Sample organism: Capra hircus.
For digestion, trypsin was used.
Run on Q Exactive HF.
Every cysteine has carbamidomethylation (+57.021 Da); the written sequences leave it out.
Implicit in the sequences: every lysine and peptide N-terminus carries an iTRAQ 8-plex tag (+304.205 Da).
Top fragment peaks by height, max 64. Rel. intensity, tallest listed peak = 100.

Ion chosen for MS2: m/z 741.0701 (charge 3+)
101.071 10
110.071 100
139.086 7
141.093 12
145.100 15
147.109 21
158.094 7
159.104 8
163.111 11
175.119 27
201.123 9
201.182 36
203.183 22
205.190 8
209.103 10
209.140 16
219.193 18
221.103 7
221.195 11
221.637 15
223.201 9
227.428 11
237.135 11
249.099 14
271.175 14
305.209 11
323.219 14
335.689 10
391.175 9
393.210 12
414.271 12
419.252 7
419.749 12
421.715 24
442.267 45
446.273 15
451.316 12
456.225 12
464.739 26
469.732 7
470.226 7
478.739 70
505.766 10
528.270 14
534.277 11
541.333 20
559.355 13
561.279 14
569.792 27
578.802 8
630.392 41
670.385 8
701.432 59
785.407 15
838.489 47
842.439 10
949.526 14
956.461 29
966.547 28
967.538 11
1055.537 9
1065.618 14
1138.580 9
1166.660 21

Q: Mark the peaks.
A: {"y1": 175.119, "y4": 446.273, "y5": 559.355, "y6": 630.392, "y7": 701.432, "y8": 838.489, "y8(2+)": 419.749, "y9": 966.547, "y10": 1065.618, "y11": 1166.660, "b1": 442.267, "b1(2+)": 221.637, "b2": 541.333, "b2(2+)": 271.175, "b3": 670.385, "b3(2+)": 335.689, "b4": 785.407, "b4(2+)": 393.210, "b5": 842.439, "b5(2+)": 421.715, "b6": 956.461, "b6(2+)": 478.739, "b7": 1055.537, "b7(2+)": 528.270, "b8(2+)": 578.802, "y1-NH3": 158.094, "y9-NH3": 949.526, "b6-H2O(2+)": 469.732, "b6-NH3(2+)": 470.226, "b8-H2O": 1138.580, "b8-H2O(2+)": 569.792, "a1": 414.271, "int. VT": 201.123, "int. HA": 209.103, "Q immonium": 101.071, "H immonium": 110.071, "whole tag": 305.209}

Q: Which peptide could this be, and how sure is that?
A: HVEDGNVTVQHAALSALR
Probability: 99%
Next best: none

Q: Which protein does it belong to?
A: Rap1 GTPase-GDP dissociation stimulator 1 (A0A8C2QW42), residues 391 to 408 (shared; other genes: 10).

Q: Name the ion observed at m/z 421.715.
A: What appears at m/z 421.715 is b5(2+), namely the first 5 residues (HVEDG), charge 2+.

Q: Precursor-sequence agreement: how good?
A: Taking 741.0712 as the calculated m/z, the error equals -1.5 ppm.